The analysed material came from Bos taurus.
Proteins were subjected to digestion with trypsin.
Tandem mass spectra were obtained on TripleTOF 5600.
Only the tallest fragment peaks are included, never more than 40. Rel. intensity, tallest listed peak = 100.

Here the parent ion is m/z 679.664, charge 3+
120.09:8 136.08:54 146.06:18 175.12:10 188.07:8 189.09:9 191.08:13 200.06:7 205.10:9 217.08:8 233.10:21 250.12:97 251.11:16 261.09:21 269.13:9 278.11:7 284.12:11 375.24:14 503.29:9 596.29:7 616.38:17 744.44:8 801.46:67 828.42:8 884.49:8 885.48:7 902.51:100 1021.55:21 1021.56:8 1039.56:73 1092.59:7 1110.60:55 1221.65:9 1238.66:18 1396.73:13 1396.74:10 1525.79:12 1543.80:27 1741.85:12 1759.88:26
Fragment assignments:
175.12  y1 +R
375.24  y3 +SI
503.29  y4 +Q
616.38  y5 +L
744.44  y6 +Q
801.46  y7 +G
902.51  y8 +T
1039.56  y9 +H
1110.60  y10 +A
1238.66  y11 +Q
1396.73  y13 +GT
1543.80  y14 +F
1759.88  y16 +SE
278.11  b2 +NY
884.49  y8-H2O
885.48  y8-NH3
1021.56  y9-H2O
1092.59  y10-H2O
1221.65  y11-NH3
1525.79  y14-H2O
828.42  y15-NH3²⁺
1741.85  y16-H2O
261.09  b2-NH3
250.12  a2
189.09  int. SE-CO
205.10  int. FG
217.08  int. SE
136.08  immonium Y
Putative peptide: NYSEFGTQAHTGQLQSIR [0.99]
Monoisotopic mass: 2035.9712 Da; Cleavages seen: 13 of 17; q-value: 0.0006; Protein match: Beta-crystallin A2 (CRYBA2, P26444); Protein positions: 176-193; Organism: Bos taurus; Measured neutral mass: 2035.970 Da